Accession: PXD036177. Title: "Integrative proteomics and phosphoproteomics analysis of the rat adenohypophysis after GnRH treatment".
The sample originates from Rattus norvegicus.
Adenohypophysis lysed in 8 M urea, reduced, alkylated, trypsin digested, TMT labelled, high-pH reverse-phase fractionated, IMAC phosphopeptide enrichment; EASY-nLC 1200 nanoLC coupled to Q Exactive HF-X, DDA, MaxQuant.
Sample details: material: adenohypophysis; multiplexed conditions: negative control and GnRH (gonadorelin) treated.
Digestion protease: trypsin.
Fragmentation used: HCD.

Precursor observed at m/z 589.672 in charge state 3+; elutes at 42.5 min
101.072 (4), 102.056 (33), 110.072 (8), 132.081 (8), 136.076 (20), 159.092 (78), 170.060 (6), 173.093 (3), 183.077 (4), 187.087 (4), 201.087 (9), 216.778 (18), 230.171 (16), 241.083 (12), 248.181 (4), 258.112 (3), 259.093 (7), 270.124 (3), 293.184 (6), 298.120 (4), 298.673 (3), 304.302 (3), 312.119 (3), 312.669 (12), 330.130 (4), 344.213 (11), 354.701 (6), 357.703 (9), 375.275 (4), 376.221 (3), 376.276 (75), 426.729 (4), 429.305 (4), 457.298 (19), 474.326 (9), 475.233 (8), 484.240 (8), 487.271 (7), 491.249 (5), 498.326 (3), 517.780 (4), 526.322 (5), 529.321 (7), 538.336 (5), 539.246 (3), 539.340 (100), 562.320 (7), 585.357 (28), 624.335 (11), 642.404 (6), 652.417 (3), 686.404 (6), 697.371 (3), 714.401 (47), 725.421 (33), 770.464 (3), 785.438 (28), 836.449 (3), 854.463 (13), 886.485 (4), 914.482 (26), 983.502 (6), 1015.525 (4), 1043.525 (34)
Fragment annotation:
376.276 y1 +K(tmt)
539.340 y2 +Y
529.321 b3 +(tmt)-EGI
642.404 b4 +L
770.464 b5 +Q
101.072 imm. Q
102.056 imm. E
136.076 imm. Y
230.171 intact tag
Sequence: (tmt)-EGILQEESIYK(tmt)
Assignment confidence: 99%
Could also be: none found
Modified residues: a TMT 6/10/11-plex tag on the N-terminus and a TMT 6/10/11-plex tag on K11
Theoretical neutral mass: 1765.9868 Da
Bonds covered: 5 of 10
Protein: FYVE and coiled-coil domain-containing protein 1 (Fyco1, D3Z9D2)
Residues: 825-835
Organism: Rattus norvegicus
Residues the ladder does not order: E1-I3, E6-I9
Looks chimeric with: (tmt)-NLQEAEEWYK(tmt), charge 3, m/z 589.99; its peaks: b2 457.298, b3 585.357, b4 714.401, y3 725.421, b5 785.438, y4 854.463, b6 914.482, y5 983.502, b7 1043.525